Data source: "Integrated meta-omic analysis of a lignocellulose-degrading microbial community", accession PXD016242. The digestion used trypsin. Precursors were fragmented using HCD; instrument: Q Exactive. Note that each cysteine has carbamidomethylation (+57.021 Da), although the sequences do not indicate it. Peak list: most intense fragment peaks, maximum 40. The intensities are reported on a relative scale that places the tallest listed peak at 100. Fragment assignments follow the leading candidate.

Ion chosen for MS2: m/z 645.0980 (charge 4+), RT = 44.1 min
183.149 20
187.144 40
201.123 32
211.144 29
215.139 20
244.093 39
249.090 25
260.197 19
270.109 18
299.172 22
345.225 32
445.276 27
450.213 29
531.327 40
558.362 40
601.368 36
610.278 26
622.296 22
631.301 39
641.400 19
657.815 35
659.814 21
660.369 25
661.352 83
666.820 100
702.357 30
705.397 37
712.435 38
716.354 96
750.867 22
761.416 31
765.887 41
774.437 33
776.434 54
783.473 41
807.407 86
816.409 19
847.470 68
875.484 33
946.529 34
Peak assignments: a2 (183.149) | internal-VT (201.123) | b2 (211.144) | internal-DQ (244.093) | y2 (260.197) | internal-INA (299.172) | y4 (445.276) | y5 (558.362) | b11-H2O++ (622.296) | b11++ (631.301) | y6-CH4SO (641.400) | b12-H2O++ (657.815) | b12++ (666.820) | y6 (705.397) | y7-CH4SO (712.435) | b13++ (716.354) | b14++ (765.887) | y7 (776.434) | y8-CH4SO (783.473) | b15-H2O++ (807.407) | b15++ (816.409) | y8 (847.470)
Putative IDs:
  IPIFHDDQHGTAVVTVAAM[+15.9949]INALK (confident)
PTMs: oxidation on M19
Formula: C115H185N31O34S
Calculated monoisotopic mass: 2576.3421 Da
Precursor error: +8.1 ppm
Matched intensity: 61%
Species: Acetivibrio thermocellus
Precursor neutral mass: 2576.363 Da